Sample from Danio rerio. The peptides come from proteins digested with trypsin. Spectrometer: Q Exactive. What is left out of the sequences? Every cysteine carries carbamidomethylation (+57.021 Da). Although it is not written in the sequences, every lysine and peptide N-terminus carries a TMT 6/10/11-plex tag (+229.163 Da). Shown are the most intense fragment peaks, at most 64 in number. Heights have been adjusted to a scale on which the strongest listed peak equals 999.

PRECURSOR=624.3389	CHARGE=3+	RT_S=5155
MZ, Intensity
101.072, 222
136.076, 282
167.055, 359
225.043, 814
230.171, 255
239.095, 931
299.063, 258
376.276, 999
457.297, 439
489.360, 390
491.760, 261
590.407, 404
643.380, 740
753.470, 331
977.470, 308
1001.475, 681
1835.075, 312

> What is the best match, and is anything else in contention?
NLWCDTVYTLK (confident)

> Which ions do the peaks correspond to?
376.276 (y1) | 643.380 (b3) | 1001.475 (b6-H2O) | 457.297 (b2) | 590.407 (y3) | 489.360 (y2) | 753.470 (y4) | 136.076 (Y immonium) | 230.171 (cleaved tag)

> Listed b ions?
b2 and b3.

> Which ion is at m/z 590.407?
m/z 590.407 corresponds to y3, i.e. the last 3 residues (TLK), charge 1+.